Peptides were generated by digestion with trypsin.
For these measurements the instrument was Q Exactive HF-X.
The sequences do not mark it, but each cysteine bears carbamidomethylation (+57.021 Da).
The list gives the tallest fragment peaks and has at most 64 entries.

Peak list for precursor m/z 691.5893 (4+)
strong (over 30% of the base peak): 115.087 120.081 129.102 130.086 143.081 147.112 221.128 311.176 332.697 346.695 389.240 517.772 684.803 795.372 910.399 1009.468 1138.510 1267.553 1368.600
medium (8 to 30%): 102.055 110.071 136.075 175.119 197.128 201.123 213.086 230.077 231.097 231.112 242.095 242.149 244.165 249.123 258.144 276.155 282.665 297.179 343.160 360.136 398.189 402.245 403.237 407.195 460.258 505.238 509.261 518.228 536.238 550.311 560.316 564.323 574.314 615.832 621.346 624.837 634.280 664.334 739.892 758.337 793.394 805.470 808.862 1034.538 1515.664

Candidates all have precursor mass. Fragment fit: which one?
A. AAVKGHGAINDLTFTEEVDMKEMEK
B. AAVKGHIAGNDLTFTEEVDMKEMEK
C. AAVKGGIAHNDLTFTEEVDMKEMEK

Option: A; peptide: AAVKGHGAINDLTFTEEVDMKEMEK. Count of matched b and y ions: 32 for A, 29 for B and 27 for C.

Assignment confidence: 99%
Interpreted peaks:
m/z 102.055: E immonium
m/z 110.071: H immonium
m/z 115.087: a_2+
m/z 120.081: F immonium
m/z 129.102: y_1-H2O+
m/z 130.086: y_1-NH3+
m/z 143.081: b_2+
m/z 147.112: y_1+
m/z 213.086: int(TE-H2O)
m/z 221.128: int(TF-CO)
m/z 230.077: int(ND)
m/z 231.097: int(TE)
m/z 231.112: int(TF-H2O)
m/z 242.149: b_3+
m/z 249.123: int(TF)
m/z 258.144: y_2-H2O+
m/z 276.155: y_2+
m/z 282.665: b_6++
m/z 311.176: b_7++
m/z 343.160: int(IND)
m/z 346.695: b_8++
m/z 398.189: y_6++
m/z 403.237: b_9++
m/z 407.195: y_3+
m/z 460.258: b_10++
m/z 505.238: y_8++
m/z 509.261: b_11-NH3++
m/z 517.772: b_11++
m/z 518.228: y_4-H2O+
m/z 536.238: y_4+
m/z 564.323: b_6+
m/z 574.314: b_12++
m/z 615.832: b_13-H2O++
m/z 621.346: b_7+
m/z 624.837: b_13++
m/z 634.280: y_10++
m/z 664.334: y_5+
m/z 684.803: y_11++
m/z 739.892: b_15-H2O++
m/z 758.337: y_12++
m/z 795.372: y_6+
m/z 805.470: b_9+
m/z 808.862: y_13++
m/z 910.399: y_7+
m/z 1009.468: y_8+
m/z 1034.538: b_11+
m/z 1138.510: y_9+
m/z 1267.553: y_10+
m/z 1368.600: y_11+
m/z 1515.664: y_12+